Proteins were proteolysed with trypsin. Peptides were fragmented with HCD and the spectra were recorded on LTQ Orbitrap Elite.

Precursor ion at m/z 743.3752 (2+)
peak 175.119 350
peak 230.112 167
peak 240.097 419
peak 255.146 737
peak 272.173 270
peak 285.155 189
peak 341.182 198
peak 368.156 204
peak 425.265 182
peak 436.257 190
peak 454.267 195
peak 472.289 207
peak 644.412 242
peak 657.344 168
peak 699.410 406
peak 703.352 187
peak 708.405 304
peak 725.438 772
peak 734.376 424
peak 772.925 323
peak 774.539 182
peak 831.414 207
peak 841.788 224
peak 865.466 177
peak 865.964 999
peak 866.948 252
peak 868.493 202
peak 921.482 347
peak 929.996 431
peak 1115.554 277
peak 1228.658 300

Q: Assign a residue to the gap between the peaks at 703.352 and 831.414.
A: Observed 128.062, residue mass 128.059, matched to glutamine (Q).

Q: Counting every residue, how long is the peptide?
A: Length: 12 residues.

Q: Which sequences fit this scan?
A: QELGNLQYDLHR
Assignment confidence: very high
Close rivals: none

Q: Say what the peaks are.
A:
ion	m/z
y1+	175.119
y3+	425.265
y5+	703.352
y6+	831.414
y9+	1115.554
y10+	1228.658
b2-H2O+	240.097
a2+	230.112
precursor-H2O++	734.376
LGN internal	285.155

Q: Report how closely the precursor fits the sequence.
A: Against the calculated m/z of 743.3759, the error is -0.9 ppm.

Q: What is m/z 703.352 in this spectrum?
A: The ion y5+ gives the peak at m/z 703.352; it corresponds to the last 5 residues (YDLHR), charge 1+.

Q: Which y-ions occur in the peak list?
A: y1, y3, y5, y6, y9 and y10.